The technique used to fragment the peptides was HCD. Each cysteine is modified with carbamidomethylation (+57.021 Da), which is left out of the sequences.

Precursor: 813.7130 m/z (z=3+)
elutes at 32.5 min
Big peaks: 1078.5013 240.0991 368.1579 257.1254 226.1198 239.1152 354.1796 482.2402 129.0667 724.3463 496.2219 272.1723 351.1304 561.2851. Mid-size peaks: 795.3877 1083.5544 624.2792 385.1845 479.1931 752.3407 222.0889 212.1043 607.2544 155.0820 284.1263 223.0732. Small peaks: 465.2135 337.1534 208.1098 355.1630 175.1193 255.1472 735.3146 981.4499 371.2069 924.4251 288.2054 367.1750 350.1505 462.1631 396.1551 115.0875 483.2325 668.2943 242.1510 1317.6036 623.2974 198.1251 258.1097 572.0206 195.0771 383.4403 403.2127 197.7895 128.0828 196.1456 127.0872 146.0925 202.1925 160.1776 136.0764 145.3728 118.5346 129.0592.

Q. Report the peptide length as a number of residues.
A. Residues: 21.

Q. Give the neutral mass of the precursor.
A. With 1.00728 as the proton mass, (m/z − 1.00728) × 3 = 2438.117 Da.

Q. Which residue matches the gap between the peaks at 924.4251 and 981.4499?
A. Between the peaks lies a gap of 57.0248, matching glycine (G), for which the residue mass is 57.0215.

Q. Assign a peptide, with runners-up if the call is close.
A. [Gln->pyro-Glu]-QQQQQQQPQQQPGEAYSAMPR
P(correct): 0.99

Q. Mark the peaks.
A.
1078.50  y10
240.10  b2
368.16  b3
257.13  int. QQ
226.12  int. QP
354.18  int. QQP
482.24  int. QQQP
724.35  y6
496.22  b4
272.17  y2
351.13  b3-NH3
561.29  y5
795.39  y7
624.28  b5
385.18  int. QQQ
479.19  b4-NH3
752.34  b6
222.09  b2-H2O
212.10  a2
607.25  b5-NH3
155.08  int. PG
284.13  int. PGE
223.07  b2-NH3
355.16  int. PGEA
175.12  y1
255.15  y2-NH3
735.31  b6-NH3
981.45  y9
924.43  y8
350.15  b3-H2O
1317.60  y12-NH3
198.13  int. QP-CO
258.11  int. GEA
403.21  y3
127.09  int. PG-CO
136.08  imm(Y)

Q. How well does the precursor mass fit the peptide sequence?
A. The theoretical value, m/z 813.7084, yields a relative error of +5.7 ppm.

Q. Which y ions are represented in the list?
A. y1, y2, y3, y5, y6, y7, y8, y9 and y10.